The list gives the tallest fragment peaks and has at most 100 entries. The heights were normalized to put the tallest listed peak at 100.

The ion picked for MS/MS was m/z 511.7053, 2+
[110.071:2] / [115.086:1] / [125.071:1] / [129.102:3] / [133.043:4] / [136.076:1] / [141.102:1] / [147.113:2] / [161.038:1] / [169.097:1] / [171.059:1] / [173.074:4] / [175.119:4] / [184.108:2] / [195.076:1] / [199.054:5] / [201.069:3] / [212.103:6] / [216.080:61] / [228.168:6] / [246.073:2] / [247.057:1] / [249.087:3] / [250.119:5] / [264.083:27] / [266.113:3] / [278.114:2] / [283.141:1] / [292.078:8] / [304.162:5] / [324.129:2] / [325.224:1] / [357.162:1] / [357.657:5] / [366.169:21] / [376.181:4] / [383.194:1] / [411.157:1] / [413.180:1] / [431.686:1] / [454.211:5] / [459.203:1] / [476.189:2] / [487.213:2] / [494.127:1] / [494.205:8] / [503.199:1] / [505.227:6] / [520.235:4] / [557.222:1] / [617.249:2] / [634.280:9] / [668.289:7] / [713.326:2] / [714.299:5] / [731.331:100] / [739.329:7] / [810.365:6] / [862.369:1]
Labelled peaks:
ion	m/z
y1 +R	175.119
y2 +E	304.162
y4 +SE	520.235
y5 +N	634.280
y6 +P	731.331
y6++	366.169
y7 +M	862.369
y7++	431.686
b2 +C[+57.0215]M	292.078
y5-NH3	617.249
y6-H2O	713.326
y6-NH3	714.299
y6-H2O++	357.162
y6-NH3++	357.657
a1	133.043
a2	264.083
internal-PNSEE	557.222
Sequences that fit:
- C[+57.0215]MPNSEER (almost certain)
Modifications: carbamidomethylation on C1
Calculated monoisotopic mass: 1021.3957 Da
Mass error: +0.3 ppm
Protein's organism: Equus caballus
Precursor neutral mass: 1021.396 Da
Probably mixed in: NPAAYENDK, 2+, precursor 511.23. Ions: y1 147.113, b2 212.103, b3 283.141, y3 376.181, y4 505.227, y5 668.289, y6 739.329, y7 810.365

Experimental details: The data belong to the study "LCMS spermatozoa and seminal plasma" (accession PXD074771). Species sampled: Equus caballus. Recorded for this sample: material: spermatozoa (semen pellet). Proteins were digested with trypsin. These are HCD spectra acquired on Q Exactive HF.